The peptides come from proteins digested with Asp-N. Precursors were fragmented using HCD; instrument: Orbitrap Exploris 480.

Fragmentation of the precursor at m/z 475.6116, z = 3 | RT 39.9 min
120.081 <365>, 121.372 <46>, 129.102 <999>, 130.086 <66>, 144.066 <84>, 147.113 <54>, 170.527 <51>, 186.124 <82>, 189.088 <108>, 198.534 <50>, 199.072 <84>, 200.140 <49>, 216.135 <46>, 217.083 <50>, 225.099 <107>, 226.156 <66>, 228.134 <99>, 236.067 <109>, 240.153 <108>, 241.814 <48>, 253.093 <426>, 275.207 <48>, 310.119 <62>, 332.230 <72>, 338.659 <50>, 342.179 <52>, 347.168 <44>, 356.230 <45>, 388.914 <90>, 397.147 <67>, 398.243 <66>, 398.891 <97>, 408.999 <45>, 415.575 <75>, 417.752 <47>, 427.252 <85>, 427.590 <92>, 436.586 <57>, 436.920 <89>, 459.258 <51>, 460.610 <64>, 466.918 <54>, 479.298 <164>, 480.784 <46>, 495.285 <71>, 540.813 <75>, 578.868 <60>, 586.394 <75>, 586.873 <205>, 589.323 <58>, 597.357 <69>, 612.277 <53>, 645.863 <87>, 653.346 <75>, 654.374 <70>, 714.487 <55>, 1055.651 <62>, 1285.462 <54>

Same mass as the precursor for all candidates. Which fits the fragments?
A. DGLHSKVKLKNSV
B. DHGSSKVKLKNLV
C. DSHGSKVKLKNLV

The answer is B, DHGSSKVKLKNLV.

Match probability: 99%
Annotation: y5 at 586.394, y6 at 714.487, y11++ at 586.873, b2 at 253.093, b3 at 310.119, b4 at 397.147, b6 at 612.277, b10++ at 540.813, b12++ at 654.374, b7-H2O++ at 347.168, b11-NH3++ at 589.323, b12-NH3++ at 645.863, a2 at 225.099, int(LKN) at 356.230